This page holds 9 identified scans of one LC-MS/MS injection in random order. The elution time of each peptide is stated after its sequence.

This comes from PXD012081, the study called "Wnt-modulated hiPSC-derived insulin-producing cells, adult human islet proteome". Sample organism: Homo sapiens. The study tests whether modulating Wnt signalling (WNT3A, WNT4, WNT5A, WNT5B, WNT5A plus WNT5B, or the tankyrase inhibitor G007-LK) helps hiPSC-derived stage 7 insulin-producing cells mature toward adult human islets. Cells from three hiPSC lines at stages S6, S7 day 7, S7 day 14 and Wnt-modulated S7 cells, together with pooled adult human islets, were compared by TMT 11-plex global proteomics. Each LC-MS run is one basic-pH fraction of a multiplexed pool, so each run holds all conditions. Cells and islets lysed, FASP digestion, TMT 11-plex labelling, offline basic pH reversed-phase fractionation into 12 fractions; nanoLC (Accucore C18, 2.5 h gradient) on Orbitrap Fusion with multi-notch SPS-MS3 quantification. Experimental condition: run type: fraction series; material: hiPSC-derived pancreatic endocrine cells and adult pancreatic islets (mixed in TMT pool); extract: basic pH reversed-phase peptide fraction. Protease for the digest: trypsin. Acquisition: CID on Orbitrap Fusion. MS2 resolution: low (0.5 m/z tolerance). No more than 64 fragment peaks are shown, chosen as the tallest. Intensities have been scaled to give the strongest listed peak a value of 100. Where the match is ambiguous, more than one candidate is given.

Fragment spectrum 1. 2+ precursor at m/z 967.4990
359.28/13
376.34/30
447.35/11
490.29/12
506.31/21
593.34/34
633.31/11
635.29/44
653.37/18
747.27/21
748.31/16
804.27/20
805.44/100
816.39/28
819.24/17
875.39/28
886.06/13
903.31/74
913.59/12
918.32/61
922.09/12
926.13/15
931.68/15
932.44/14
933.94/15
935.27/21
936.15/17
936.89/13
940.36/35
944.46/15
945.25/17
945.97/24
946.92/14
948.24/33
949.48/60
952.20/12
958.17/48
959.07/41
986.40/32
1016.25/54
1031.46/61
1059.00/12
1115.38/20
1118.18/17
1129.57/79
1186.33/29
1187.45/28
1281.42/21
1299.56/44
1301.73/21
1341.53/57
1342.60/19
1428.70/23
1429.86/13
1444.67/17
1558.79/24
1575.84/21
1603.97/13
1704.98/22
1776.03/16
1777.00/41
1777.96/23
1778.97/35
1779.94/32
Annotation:
376.34 → y1+ +K[TMT6plex]
490.29 → y2+ +N
653.37 → y3+ +Y
816.39 → y4+ +Y
986.40 → y6+ +GL
1115.38 → y7+ +E
1341.53 → y9+ +PE
1428.70 → y10+ +S
1575.84 → y11+ +F
506.31 → b2+ +[TMT6plex]-EF
593.34 → b3+ +S
819.24 → b5+ +PE
948.24 → b6+ +E
1281.42 → b9+ +GLY
1444.67 → b10+ +Y
635.29 → y3-H2O+
359.28 → b1+ or y1-NH3+
1558.79 → b11+ or y11-NH3+
958.17 → p-H2O++
1342.60 → y9+ isotope
1429.86 → y10+ isotope
Best match: [TMT6plex]-EFSPEEGLYYNK[TMT6plex]
Estimated confidence: confident
Elution time: 94.2 minutes

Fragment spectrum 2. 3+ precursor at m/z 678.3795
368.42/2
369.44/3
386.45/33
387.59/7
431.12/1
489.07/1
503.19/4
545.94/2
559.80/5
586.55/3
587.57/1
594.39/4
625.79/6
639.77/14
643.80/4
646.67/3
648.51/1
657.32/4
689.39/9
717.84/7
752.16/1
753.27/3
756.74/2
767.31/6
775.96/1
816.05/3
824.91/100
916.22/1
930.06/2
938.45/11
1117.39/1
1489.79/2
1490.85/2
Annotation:
386.45 → y3+ +PNR
657.32 → y6+ +GVD
503.19 → b6++
559.80 → b7++ +L
639.77 → b8++ +C[Carbamidomethyl]
689.39 → b9++ +V
717.84 → b10++ +G
767.31 → b11++ +V
824.91 → b12++ +D
369.44 → y3-NH3+
646.67 → a2+
Best match: [TMT6plex]-SK[TMT6plex]VSGSLC[Carbamidomethyl]VGVDPNR
Estimated confidence: confident
Elution time: 47.7 minutes

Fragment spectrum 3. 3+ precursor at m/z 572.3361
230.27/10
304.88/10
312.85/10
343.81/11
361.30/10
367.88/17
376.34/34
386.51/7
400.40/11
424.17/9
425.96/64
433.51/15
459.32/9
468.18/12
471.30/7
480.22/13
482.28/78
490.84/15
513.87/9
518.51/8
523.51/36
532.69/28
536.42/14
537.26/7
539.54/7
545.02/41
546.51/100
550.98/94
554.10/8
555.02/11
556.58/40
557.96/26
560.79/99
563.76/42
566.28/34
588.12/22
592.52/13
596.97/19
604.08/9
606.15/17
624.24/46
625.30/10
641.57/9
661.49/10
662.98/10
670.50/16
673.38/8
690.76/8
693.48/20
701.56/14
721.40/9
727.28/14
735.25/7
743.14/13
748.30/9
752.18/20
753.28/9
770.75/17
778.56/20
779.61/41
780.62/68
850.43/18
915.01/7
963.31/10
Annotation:
376.34 → y1+ +K[TMT6plex]
523.51 → y2+ +M[Oxidation]
624.24 → y3+ +T
312.85 → y3++
752.18 → y4+ +Q
433.51 → y5++ +L
554.10 → y7++ +LE
480.22 → b2+ +[TMT6plex]-IH
304.88 → b3++ +Q
721.40 → b4+ +L
361.30 → b4++
850.43 → b5+ +E
425.96 → b5++
482.28 → b6++ +L
546.51 → b7++ +Q
596.97 → b8++ +T
670.50 → b9++ +M[Oxidation]
735.25 → y4-NH3+
661.49 → b9-H2O++
566.28 → p-H2O+++
625.30 → y3+ isotope
753.28 → y4+ isotope
Best match: [TMT6plex]-IHQLELQTM[Oxidation]K[TMT6plex]
Estimated confidence: confident
Elution time: 53.2 minutes

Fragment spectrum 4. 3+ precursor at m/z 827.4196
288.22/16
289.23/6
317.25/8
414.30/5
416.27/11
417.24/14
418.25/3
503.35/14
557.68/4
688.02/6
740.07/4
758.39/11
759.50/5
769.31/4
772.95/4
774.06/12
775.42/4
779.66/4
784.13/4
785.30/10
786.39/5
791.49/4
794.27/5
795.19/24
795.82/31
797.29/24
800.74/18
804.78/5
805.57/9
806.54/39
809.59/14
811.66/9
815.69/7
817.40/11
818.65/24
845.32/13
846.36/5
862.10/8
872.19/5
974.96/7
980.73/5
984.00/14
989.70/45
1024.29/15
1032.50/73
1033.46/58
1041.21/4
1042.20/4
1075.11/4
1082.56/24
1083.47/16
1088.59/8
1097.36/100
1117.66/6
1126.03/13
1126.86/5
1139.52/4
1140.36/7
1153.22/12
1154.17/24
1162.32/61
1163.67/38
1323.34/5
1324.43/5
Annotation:
288.22 → y2+ +LR
417.24 → y3+ +E
818.65 → y13++
862.10 → y14++ +S
989.70 → y17++ +PSA
1082.56 → y19++ +VS
317.25 → b1+ +[TMT6plex]-S
416.27 → b2+ +V
503.35 → b3+ +S
758.39 → b6+ +PSA
845.32 → b7+ +S
974.96 → b16++
1032.50 → b17++ +D
1097.36 → b18++ +E
785.30 → y6-NH3+
809.59 → y13-H2O++
817.40 → a7+
418.25 → y3+ isotope
759.50 → b6+ isotope
786.39 → y6-NH3+ isotope
846.36 → b7+ isotope
Best match: [TMT6plex]-SVSPSASPVVC[Carbamidomethyl]YQSNRDELR
Estimated confidence: confident
Elution time: 49.3 minutes

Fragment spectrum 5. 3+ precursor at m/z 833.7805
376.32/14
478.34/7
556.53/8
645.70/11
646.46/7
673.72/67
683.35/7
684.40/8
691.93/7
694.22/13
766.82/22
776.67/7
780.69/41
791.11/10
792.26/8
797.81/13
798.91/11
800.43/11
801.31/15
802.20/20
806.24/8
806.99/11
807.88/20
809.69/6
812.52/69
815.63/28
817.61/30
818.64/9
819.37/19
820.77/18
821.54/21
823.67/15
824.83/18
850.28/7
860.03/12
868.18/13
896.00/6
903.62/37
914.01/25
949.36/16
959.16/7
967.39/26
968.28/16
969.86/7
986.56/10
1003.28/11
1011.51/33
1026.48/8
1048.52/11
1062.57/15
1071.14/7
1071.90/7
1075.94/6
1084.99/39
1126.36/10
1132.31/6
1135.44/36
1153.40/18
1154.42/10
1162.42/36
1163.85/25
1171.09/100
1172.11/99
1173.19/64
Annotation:
376.32 → y1+ +K[TMT6plex]
673.72 → y10++
766.82 → y11++ +W
860.03 → y13++ +SV
903.62 → y14++ +S
1011.51 → y16++ +SE
1084.99 → y17++ +F
478.34 → b2+ +[TMT6plex]-TF
694.22 → b4+ +SE
868.18 → b6+ +SS
967.39 → b7+ +V
1153.40 → b8+ +W
914.01 → b14++
1062.57 → b17++ +PSL
986.56 → y7-NH3+
959.16 → y15-H2O++
1075.94 → y17-H2O++
850.28 → b6-H2O+
949.36 → b7-H2O+
1135.44 → b8-H2O+
1154.42 → b8+ isotope
Best match: [TMT6plex]-TFSESSVWSQQSSRPSLK[TMT6plex]
Estimated confidence: confident
Elution time: 83.2 minutes

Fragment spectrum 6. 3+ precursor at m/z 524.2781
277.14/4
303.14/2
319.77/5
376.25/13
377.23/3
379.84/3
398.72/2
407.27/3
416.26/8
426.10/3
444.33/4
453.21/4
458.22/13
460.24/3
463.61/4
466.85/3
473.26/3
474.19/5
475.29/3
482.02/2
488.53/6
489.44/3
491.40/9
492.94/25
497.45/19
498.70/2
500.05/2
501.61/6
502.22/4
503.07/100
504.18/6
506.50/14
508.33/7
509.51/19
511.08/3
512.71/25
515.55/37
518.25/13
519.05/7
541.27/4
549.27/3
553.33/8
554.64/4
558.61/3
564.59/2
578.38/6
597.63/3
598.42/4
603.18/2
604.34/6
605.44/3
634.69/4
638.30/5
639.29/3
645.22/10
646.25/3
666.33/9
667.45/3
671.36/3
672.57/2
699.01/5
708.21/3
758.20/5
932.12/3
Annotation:
303.14 → y2+ +QR
416.26 → y3+ +L
553.33 → y4+ +H
666.33 → y5+ +L
474.19 → b2+ +[TMT6plex]-ED
645.22 → b4+ +GN
758.20 → b5+ +L
509.51 → b7++ +M[Oxidation]L
503.07 → a3+
518.25 → p-H2O+++
646.25 → b4+ isotope
667.45 → y5+ isotope
Best match: [TMT6plex]-EDGNLM[Oxidation]LHLQR
Estimated confidence: confident
Elution time: 38.2 minutes

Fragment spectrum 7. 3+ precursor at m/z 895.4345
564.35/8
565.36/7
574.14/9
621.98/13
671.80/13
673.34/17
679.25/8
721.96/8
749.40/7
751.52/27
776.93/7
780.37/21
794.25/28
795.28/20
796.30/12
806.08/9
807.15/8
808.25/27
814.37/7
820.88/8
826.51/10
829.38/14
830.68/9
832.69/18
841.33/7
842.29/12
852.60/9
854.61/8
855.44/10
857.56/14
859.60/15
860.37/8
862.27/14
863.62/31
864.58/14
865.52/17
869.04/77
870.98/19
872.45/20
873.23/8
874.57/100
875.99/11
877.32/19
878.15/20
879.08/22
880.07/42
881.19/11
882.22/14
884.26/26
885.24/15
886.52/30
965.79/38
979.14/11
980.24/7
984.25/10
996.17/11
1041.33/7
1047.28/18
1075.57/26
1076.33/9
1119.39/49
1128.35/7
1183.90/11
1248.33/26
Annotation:
673.34 → y5+
621.98 → y8++ +K[TMT6plex]PD
751.52 → y10++ +C[Carbamidomethyl]V
808.25 → y11++ +L
857.56 → y12++ +V
965.79 → y14++ +ES
1075.57 → y16++ +GY
1119.39 → y17++ +S
1183.90 → y18++ +E
1248.33 → y19++ +E
884.26 → b7+
721.96 → b12++
574.14 → y4+ or b5-H2O+
1047.28 → y15++ or b16-H2O++
Best match: [Acetyl]-M[Oxidation]EESGYESVLC[Carbamidomethyl]VK[TMT6plex]PDVHVYR
Estimated confidence: confident
Elution time: 115.1 minutes

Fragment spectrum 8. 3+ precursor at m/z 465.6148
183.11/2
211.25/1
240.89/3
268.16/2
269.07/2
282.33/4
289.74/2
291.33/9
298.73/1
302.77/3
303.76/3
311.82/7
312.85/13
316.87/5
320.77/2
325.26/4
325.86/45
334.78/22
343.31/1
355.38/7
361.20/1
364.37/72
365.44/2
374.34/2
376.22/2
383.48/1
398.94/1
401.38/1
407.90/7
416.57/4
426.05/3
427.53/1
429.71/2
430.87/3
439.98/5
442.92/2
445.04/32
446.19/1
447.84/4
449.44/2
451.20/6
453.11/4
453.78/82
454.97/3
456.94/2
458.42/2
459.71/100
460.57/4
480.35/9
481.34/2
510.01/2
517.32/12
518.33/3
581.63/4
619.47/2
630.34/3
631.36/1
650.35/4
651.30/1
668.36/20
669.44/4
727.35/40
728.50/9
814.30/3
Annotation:
517.32 → y4+
630.34 → y5+ +L
727.35 → y6+ +P
364.37 → y6++
407.90 → y7++ +S
480.35 → b2+ +[TMT6plex]-LH
291.33 → b3++ +T
668.36 → b4+ +S
334.78 → b4++
439.98 → b6++ +PL
650.35 → b4-H2O+
459.71 → p-H2O+++
481.34 → b2+ isotope
518.33 → y4+ isotope
631.36 → y5+ isotope
651.30 → b4-H2O+ isotope
669.44 → b4+ isotope
728.50 → y6+ isotope
Best match: [TMT6plex]-LHTSPLTQIR
Estimated confidence: confident
Elution time: 40.9 minutes

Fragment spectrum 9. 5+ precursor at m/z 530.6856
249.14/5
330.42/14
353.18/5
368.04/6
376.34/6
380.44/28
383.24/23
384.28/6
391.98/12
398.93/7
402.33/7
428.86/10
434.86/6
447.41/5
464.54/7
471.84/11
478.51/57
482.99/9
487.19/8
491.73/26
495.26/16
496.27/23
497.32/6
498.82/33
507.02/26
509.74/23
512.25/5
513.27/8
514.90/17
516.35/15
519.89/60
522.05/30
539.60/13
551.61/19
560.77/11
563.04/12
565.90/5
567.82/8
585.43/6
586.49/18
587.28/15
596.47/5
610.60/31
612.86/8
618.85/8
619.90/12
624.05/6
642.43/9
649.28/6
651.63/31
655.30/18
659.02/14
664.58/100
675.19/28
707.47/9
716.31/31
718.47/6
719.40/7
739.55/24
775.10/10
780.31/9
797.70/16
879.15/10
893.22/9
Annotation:
383.24 → y3+ +AHR
496.27 → y4+ +I
330.42 → y5++ +Y
398.93 → y6++ +H
447.41 → y7++ +P
482.99 → y8++ +A
551.61 → y9++ +H
651.63 → y11++ +EA
716.31 → y12++ +E
797.70 → y13++ +Y
402.33 → b2+ +[TMT6plex]-GD
380.44 → b3++ +K[TMT6plex]
478.51 → b5++ +PV
610.60 → b7++ +TY
675.19 → b8++ +E
739.55 → b9++ +E
775.10 → b10++ +A
879.15 → b12++ +HA
618.85 → b13+++ +P
664.58 → b14+++ +H
780.31 → b17+++ +YIA
428.86 → b4++ or y11-H2O+++
497.32 → y4+ isotope
Best match: [TMT6plex]-GDK[TMT6plex]PVTYEEAHAPHYIAHR
Estimated confidence: confident
Elution time: 28.8 minutes